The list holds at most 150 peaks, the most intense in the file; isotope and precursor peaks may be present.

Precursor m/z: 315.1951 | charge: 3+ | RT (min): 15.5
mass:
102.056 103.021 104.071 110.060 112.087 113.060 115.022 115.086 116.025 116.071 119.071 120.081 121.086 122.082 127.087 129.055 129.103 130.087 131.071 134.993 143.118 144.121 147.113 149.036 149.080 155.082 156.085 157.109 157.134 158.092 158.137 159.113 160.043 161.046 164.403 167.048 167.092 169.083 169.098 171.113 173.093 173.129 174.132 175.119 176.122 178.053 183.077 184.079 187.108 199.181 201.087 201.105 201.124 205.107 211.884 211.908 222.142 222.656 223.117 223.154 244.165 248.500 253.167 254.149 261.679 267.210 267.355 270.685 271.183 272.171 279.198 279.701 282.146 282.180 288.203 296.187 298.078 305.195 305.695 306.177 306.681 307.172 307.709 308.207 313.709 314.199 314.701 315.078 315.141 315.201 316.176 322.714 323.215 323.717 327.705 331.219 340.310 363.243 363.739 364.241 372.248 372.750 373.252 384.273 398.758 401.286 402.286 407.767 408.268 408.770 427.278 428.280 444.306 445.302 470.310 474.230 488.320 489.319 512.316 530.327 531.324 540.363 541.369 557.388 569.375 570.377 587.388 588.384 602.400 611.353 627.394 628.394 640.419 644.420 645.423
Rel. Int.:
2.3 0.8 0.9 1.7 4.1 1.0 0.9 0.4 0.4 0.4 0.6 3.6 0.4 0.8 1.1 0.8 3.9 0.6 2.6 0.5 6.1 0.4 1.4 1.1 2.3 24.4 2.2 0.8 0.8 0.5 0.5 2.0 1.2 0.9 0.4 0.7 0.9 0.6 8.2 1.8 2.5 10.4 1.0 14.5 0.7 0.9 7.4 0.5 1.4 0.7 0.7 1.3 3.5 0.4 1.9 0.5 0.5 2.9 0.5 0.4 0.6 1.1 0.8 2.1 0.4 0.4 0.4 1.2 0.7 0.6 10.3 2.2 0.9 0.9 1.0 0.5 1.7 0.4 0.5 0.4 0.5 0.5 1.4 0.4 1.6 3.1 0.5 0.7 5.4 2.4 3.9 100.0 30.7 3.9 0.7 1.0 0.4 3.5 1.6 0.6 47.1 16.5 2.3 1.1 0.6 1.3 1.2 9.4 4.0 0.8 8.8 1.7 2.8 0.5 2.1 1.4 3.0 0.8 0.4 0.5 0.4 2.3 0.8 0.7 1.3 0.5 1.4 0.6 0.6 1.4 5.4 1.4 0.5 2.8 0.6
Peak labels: 102.06 a1+, 112.09 imm(R-NH3), 143.12 int AV-CO, 144.12 int AV-CO isotope, 157.11 y1-H2O+, 158.09 y1-NH3+, 159.11 int VS-CO, 169.10 int VS-H2O, 171.11 int AV, 173.09 a2+, 173.13 int SL-CO, 174.13 int SL-CO isotope, 175.12 y1+, 176.12 y1+ isotope, 183.08 b2-H2O+, 184.08 b2-H2O+ isotope, 187.11 int VS, 201.09 b2+, 201.12 int SL, 222.66 y3++, 248.50 y6+++, 270.69 y4-NH3++, 279.20 y4++, 279.70 y4++ isotope, 282.15 b3-H2O+, 322.71 y5++, 323.22 y5++ isotope, 323.72 y5++ 2nd isotope, 331.22 y2+, 363.24 y6-H2O++, 363.74 y6-NH3++, 364.24 y6-NH3++ isotope, 372.25 y6++, 372.75 y6++ isotope, 373.25 y6++ 2nd isotope, 398.76 y7-H2O++, 407.77 y7++, 408.27 y7++ isotope, 408.77 y7++ 2nd isotope, 427.28 y3-NH3+, 428.28 y3-NH3+ isotope, 444.31 y3+, 470.31 int SLLR, 540.36 y4-NH3+, 541.37 y4-NH3+ isotope, 557.39 y4+, 627.39 y5-NH3+, 628.39 y5-NH3+ isotope, 644.42 y5+, 645.42 y5+ isotope
Likeliest peptide: EAVSLLRR (confidence 99%)
Chemical formula: C40H74N14O12; Calculated mass: 942.5611 Da; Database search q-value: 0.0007; Species: Homo sapiens; Observed mass: 942.563 Da; Order not fixed by the main ion series: none

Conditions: This one is from Homo sapiens. The study examines the germline-specific RNA helicase DDX4, which forms cytoplasmic ribonucleoprotein granules in tumors, and identifies its interacting proteins. DDX4 was immunoprecipitated in duplicate and compared with a control IgG immunoprecipitation, followed by LC-MS/MS. The sample: treatment: anti-DDX4 immunoprecipitation; extract: immunoprecipitate. Enzymatic digestion was performed using trypsin. Instrument and fragmentation method: LTQ Orbitrap Elite, HCD.